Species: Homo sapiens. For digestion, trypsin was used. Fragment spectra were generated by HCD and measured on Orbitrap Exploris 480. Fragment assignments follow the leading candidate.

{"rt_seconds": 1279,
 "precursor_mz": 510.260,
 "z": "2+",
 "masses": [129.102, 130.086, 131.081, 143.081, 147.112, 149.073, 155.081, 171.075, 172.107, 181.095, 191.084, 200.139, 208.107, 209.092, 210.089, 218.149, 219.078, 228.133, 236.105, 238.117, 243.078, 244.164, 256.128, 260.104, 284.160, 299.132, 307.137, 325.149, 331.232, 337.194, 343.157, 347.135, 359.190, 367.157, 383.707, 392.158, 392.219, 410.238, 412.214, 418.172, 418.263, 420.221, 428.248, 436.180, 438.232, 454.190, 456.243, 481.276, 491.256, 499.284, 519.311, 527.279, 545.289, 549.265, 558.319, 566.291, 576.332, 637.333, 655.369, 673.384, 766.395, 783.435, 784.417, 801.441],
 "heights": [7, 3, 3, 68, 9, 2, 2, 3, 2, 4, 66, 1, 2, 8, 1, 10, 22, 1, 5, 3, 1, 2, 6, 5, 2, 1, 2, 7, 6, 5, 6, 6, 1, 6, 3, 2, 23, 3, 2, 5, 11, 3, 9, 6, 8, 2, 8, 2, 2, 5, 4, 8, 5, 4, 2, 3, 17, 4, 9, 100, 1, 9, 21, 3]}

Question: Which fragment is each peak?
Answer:
147.112	y1 +K
218.149	y2 +A
331.232	y3 +L
418.263	y4 +S
519.311	y5 +T
576.332	y6 +G
673.384	y7 +P
337.194	y7++
801.441	y8 +Q
219.078	b2 +SM
347.135	b3 +Q
129.102	y1-H2O
130.086	y1-NH3
200.139	y2-H2O
558.319	y6-H2O
655.369	y7-H2O
783.435	y8-H2O
784.417	y8-NH3
392.219	y8-H2O++
191.084	a2
155.081	internal PG
238.117	internal PGT-H2O
256.128	internal PGT
260.104	internal MQ
343.157	internal PGTS
359.190	internal GTSL
456.243	internal PGTSL
527.279	internal PGTSLA

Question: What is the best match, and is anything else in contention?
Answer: SMQPGTSLAK (near certain)

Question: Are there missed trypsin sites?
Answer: No missed cleavages.

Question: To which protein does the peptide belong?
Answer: tRNA methyltransferase 10 homolog C (TRMT10C, Q7L0Y3), residues 316 to 325.